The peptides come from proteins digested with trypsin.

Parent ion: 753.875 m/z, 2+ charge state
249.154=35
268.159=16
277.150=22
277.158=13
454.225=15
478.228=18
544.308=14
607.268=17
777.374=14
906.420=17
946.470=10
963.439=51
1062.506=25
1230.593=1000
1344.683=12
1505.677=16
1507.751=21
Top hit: YIPAVGEGIEEAMK (confident, 99%)
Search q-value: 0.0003
Neutral mass: 1505.735 Da
Residues the ladder does not order: Y1-I2, P3-A4, G8-I9, E11-K14
Marked peaks: 1230.593 is y12 | 963.439 is y9 | 249.154 is a2 | 1062.506 is y10 | 277.150 is b2 | 478.228 is y4 | 607.268 is y5 | 906.420 is y8 | 454.225 is PAVGE internal | 544.308 is b5 | 777.374 is y7